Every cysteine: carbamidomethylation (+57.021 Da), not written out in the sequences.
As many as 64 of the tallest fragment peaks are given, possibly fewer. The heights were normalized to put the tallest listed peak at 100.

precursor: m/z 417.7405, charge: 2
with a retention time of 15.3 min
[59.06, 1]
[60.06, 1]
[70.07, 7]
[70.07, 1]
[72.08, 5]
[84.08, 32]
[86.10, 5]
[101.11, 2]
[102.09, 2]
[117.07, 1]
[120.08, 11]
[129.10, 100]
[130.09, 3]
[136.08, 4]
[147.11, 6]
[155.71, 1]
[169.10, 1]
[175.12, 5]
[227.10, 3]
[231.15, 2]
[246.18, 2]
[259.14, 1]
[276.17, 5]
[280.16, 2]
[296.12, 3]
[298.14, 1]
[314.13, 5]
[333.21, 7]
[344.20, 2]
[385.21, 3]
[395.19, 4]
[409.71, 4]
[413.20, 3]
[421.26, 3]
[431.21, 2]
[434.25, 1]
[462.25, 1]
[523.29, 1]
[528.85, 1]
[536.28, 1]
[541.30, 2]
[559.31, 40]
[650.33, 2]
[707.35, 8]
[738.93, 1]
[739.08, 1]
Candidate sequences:
  FKPESVK (near certain)
Monoisotopic mass: 833.4647 Da | Error: +2.1 ppm | From protein: Pyruvate:ferredoxin oxidoreductase (nifJ, B0MBA7) | Taxon: Anaerostipes caccae | Observed mass: 833.466 Da | Order not fixed by the main ion series: none
Peak identities: y1-H2O at 129.10, y5 at 559.31, immonium K-NH3 at 84.08, immonium F at 120.08, immonium P at 70.07, y3 at 333.21, y1 at 147.11, immonium V at 72.08, b2 at 276.17, internal-PES at 314.13, internal-PESV at 413.20, y1-NH3 at 130.09, internal-PES-H2O at 296.12, y6 2+ at 344.20, y5 2+ at 280.16, y5-H2O at 541.30, immonium K at 101.11, y2 at 246.18, b2-NH3 at 259.14, y4 at 462.25

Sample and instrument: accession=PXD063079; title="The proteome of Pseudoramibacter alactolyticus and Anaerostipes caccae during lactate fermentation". Species in the dataset: Anaerostipes caccae and Pseudoramibacter alactolyticus. Sample details: material: cells; time: mid-exponential phase. The protease here was trypsin. Which instrument and fragmentation? Q Exactive and HCD.